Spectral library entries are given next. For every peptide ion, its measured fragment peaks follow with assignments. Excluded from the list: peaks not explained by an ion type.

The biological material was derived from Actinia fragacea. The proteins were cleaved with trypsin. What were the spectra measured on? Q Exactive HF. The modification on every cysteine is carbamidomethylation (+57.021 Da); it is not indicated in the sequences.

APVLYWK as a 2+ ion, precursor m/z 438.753
129.102 100 y1-H2O
130.086 49 y1-NH3
136.075 80 imm Y
141.102 62 a2
147.112 87 y1
159.091 55 imm W
169.096 38 b2
310.212 33 internal-PVL
333.190 54 y2
403.232 65 y6(2+)
496.254 38 y3
609.336 80 y4
708.406 71 y5
Reliability: 0.99

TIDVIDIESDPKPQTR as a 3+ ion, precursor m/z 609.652
101.071 6 imm Q
102.055 8 imm E
175.118 6 y1
187.107 10 internal-DV-CO
187.143 100 a2
189.086 22 internal-ES-CO
201.123 9 internal-ID-CO
215.102 19 internal-DV
215.138 19 b2
217.081 15 internal-ES
226.154 10 internal-PK
229.117 13 internal-ID
328.185 7 internal-IDV
330.164 15 b3
363.714 7 y6(2+)
443.212 12 internal-DVID
501.276 21 y4
529.264 6 y9(2+)
585.804 7 y10(2+)
643.320 9 y11(2+)
699.861 14 y12(2+)
726.422 51 y6
749.395 5 y13(2+)
806.908 10 y14(2+)
807.407 14 y14(2+) isotope
928.477 9 y8
1057.518 11 y9
1285.627 8 y11
Reliability: 0.99